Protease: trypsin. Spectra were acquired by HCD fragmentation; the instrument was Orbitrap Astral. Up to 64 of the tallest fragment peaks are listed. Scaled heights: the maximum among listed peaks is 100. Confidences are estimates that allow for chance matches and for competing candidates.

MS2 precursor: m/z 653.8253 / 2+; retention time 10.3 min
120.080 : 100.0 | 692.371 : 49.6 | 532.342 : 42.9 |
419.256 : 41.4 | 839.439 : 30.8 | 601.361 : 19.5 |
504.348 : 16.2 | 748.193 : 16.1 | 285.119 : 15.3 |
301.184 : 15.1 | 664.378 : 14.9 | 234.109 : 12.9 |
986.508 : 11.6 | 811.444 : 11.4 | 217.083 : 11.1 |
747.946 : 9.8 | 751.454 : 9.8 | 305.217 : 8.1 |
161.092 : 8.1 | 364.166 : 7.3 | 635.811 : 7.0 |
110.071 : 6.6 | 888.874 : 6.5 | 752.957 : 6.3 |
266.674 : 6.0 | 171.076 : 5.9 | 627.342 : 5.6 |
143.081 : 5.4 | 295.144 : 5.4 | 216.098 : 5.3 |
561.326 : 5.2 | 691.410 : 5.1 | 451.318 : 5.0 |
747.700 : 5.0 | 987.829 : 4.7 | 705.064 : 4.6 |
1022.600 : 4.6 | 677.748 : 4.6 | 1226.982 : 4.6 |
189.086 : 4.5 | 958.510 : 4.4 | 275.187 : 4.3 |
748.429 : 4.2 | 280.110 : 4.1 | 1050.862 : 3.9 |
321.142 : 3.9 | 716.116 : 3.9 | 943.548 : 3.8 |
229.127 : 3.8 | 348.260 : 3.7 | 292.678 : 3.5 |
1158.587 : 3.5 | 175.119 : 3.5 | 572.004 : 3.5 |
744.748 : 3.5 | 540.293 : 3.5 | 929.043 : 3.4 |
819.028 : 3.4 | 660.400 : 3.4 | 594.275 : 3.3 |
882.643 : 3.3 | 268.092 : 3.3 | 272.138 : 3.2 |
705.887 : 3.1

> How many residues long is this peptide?
8 residues in total.

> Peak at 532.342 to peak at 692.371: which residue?
Observed 160.029, residue mass 160.031, matched to cysteine (C) with carbamidomethylation.

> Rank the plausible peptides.
* [TMTpro]-NIC[Carbamidomethyl]FFSTN [secure, 98%]

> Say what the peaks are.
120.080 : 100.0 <Imm-F> | 692.371 : 49.6 <b3> | 532.342 : 42.9 <b2> |
419.256 : 41.4 <b1> | 839.439 : 30.8 <b4> | 601.361 : 19.5 <?> |
504.348 : 16.2 <a2> | 748.193 : 16.1 <?> | 285.119 : 15.3 <?> |
301.184 : 15.1 <?> | 664.378 : 14.9 <a3> | 234.109 : 12.9 <y2> |
986.508 : 11.6 <b5> | 811.444 : 11.4 <a4> | 217.083 : 11.1 <y2-NH3> |
747.946 : 9.8 <?> | 751.454 : 9.8 <?> | 305.217 : 8.1 <?> |
161.092 : 8.1 <internal ST-CO> | 364.166 : 7.3 <?> | 635.811 : 7.0 <?> |
110.071 : 6.6 <?> | 888.874 : 6.5 <?> | 752.957 : 6.3 <?> |
266.674 : 6.0 <?> | 171.076 : 5.9 <internal ST-H2O> | 627.342 : 5.6 <?> |
143.081 : 5.4 <?> | 295.144 : 5.4 <internal FF> | 216.098 : 5.3 <y2-H2O> |
561.326 : 5.2 <?> | 691.410 : 5.1 <?> | 451.318 : 5.0 <?> |
747.700 : 5.0 <?> | 987.829 : 4.7 <?> | 705.064 : 4.6 <?> |
1022.600 : 4.6 <?> | 677.748 : 4.6 <?> | 1226.982 : 4.6 <?> |
189.086 : 4.5 <internal ST> | 958.510 : 4.4 <a5> | 275.187 : 4.3 <?> |
748.429 : 4.2 <?> | 280.110 : 4.1 <?> | 1050.862 : 3.9 <?> |
321.142 : 3.9 <y3> | 716.116 : 3.9 <?> | 943.548 : 3.8 <?> |
229.127 : 3.8 <?> | 348.260 : 3.7 <?> | 292.678 : 3.5 <?> |
1158.587 : 3.5 <?> | 175.119 : 3.5 <?> | 572.004 : 3.5 <?> |
744.748 : 3.5 <?> | 540.293 : 3.5 <?> | 929.043 : 3.4 <?> |
819.028 : 3.4 <?> | 660.400 : 3.4 <?> | 594.275 : 3.3 <?> |
882.643 : 3.3 <?> | 268.092 : 3.3 <?> | 272.138 : 3.2 <?> |
705.887 : 3.1 <?>

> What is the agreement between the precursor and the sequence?
The calculated value is m/z 653.8247, and the resulting error is +0.9 ppm.